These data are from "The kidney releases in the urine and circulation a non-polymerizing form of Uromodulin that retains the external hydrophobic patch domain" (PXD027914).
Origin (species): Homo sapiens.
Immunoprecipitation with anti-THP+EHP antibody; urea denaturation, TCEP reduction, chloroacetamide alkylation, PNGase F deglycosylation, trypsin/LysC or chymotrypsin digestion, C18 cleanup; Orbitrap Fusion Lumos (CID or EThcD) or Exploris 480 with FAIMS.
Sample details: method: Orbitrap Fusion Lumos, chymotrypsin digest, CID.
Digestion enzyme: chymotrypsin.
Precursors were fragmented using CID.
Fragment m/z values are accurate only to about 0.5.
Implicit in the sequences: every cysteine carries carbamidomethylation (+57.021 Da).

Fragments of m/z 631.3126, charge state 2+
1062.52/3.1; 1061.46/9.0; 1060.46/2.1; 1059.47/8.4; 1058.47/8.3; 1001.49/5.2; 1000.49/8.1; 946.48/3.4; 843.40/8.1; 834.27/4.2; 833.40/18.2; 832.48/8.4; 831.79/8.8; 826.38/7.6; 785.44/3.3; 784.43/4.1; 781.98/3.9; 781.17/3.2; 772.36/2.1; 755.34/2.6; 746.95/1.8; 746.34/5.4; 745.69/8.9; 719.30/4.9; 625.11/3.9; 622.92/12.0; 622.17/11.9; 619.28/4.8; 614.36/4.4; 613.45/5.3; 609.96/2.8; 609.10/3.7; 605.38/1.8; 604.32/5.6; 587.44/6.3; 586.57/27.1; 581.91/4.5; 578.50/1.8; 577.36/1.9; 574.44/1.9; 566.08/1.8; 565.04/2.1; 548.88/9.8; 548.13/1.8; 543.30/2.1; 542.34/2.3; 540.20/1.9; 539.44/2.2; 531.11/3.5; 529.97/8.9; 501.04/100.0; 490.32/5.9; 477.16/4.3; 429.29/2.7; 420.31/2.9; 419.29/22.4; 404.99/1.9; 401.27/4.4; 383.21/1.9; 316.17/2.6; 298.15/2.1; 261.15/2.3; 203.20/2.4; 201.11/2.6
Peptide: VTDINDNAPRF (0.99)
Mods: none; Molecular formula: C54H84N16O19; Explained intensity: 32%; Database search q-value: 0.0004; Source protein: Protocadherin Fat 4 (FAT4, Q6V0I7); Protein positions: 2862-2872
Identified fragments: 419.29 -> y3, 833.40 -> y7, 622.17 -> prec-H2O^2+, 548.88 -> b10^2+, 1061.46 -> y9, 843.40 -> b8, 826.38 -> b8-NH3, 490.32 -> y4, 604.32 -> y5, 719.30 -> y6, 581.91 -> y10^2+, 834.27 -> y7 isotope, 946.48 -> y8, 1062.52 -> y9 isotope, 420.31 -> y3 isotope, 429.29 -> b4, 755.34 -> b7-NH3, 201.11 -> b2, 316.17 -> b3, 543.30 -> b5, 298.15 -> b3-H2O, 772.36 -> b7, 605.38 -> y5 isotope